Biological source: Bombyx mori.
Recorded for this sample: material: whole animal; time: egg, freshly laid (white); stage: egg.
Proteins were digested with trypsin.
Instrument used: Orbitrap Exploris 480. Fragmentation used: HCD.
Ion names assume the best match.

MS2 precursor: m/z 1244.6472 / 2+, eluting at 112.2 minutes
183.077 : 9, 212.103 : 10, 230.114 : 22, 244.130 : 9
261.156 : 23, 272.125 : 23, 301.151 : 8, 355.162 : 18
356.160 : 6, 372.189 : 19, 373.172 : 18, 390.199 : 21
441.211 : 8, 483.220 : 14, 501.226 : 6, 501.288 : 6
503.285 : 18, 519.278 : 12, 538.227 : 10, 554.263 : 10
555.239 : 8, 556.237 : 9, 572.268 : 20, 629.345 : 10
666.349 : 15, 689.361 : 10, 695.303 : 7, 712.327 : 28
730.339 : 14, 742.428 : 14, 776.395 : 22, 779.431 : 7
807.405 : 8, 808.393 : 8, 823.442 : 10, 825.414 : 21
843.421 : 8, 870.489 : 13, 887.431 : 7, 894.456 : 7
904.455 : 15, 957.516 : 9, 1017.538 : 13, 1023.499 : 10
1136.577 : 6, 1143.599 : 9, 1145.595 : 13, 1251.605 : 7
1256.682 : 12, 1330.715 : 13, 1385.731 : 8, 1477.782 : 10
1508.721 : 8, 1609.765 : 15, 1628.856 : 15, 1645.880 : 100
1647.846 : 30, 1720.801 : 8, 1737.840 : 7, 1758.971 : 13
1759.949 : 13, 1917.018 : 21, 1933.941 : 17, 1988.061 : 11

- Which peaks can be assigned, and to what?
  212.103	internal TQ-H2O
230.114	internal TQ
244.130	a3
261.156	y2
272.125	b3
301.151	internal TQA
355.162	b4-H2O
372.189	y3-H2O
373.172	b4
390.199	y3
483.220	b5-H2O
501.226	b5
503.285	y4
554.263	b6-H2O
555.239	b6-NH3
572.268	b6
629.345	internal PAFK[+57.0215]Q
689.361	y5
712.327	b8-H2O
730.339	b8
742.428	internal PAFK[+57.0215]QI
776.395	y6
823.442	y13++
825.414	b9-H2O
843.421	b9
887.431	y7-NH3
904.455	y7
1017.538	y8
1145.595	y9
1330.715	y10
1477.782	y11
1628.856	y13-NH3
1645.880	y13
1758.971	y14
1917.018	y16
1988.061	y17

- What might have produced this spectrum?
  DGVTQAGTLPAFK[+57.0215]QIQSWIENK
Posterior probability: 90%
Runners-up: none in contention

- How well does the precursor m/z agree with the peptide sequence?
  The deviation from the calculated m/z of 1244.6452 is +1.6 ppm.